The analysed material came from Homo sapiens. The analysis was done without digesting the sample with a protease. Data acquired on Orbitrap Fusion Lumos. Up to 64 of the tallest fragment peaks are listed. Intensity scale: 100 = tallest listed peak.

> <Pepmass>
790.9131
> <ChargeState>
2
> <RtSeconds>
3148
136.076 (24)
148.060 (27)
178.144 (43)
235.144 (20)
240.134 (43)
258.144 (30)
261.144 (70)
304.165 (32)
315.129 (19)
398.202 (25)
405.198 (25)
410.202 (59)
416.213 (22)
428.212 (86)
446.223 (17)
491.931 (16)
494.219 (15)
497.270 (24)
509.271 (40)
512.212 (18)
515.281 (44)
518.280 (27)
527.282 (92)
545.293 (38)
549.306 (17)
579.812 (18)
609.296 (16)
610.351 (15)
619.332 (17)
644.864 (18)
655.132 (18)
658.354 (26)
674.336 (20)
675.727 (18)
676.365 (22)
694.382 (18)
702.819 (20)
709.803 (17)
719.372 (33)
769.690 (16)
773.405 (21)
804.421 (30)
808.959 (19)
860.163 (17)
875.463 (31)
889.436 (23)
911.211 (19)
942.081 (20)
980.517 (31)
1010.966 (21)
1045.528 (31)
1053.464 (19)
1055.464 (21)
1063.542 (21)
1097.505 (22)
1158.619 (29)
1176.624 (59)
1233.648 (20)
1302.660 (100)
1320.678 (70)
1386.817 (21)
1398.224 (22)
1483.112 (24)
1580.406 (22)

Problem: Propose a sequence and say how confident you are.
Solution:
* EKGVYVQASTLGSLE, 0.99

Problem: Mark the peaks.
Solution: 148.060 y1, 261.144 y2, 405.198 y4, 518.280 y5, 619.332 y6, 258.144 b2, 676.365 b6, 804.421 b7, 875.463 b8, 1063.542 b10, 1176.624 b11, 1233.648 b12, 1320.678 b13, 240.134 b2-H2O, 658.354 b6-H2O, 1045.528 b10-H2O, 1158.619 b11-H2O, 579.812 b11-H2O++, 1302.660 b13-H2O, 136.076 Y immonium

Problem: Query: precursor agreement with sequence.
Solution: We calculate m/z 790.9120, so the error is +1.5 ppm.

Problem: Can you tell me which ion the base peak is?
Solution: Peak at m/z 1302.660, assigned b13-H2O: the first 13 residues (EKGVYVQASTLGS), charge 1+ after loss of water.